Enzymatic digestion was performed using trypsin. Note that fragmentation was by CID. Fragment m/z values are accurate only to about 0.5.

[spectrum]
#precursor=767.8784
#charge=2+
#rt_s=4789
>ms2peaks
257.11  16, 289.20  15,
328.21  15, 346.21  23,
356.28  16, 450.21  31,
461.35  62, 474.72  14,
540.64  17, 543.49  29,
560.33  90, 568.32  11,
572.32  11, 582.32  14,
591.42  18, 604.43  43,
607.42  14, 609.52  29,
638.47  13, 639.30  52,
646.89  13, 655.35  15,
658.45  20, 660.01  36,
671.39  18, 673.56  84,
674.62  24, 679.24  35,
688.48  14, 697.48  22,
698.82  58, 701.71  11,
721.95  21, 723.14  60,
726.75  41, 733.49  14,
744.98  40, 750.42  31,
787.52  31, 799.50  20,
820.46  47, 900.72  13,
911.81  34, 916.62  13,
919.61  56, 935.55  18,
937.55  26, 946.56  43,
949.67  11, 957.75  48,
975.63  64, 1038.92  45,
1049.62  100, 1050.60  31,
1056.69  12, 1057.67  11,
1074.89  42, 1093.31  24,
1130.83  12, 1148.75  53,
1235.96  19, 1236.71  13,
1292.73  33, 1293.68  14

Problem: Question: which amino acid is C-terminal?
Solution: Arginine (R).

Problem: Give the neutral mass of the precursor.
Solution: 1533.742 Da [(m/z − 1.00728) × 2].

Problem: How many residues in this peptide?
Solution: Residues: 14.

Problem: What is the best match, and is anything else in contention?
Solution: ELGSVNDFVVEGNR
ID confidence: almost certain
Lower-ranked matches: none

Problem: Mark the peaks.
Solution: y2 (289.20) | y3-H2O (328.21) | y3 (346.21) | a6 (572.32) | b6-H2O (582.32) | y12^2+ (646.89) | y6 (673.56) | y6 iso1 (674.62) | b7-H2O (697.48) | y7 (820.46) | y8 (935.55) | y9 (1049.62) | y9 iso1 (1050.60) | y10 (1148.75) | y12 (1292.73) | y12 iso1 (1293.68)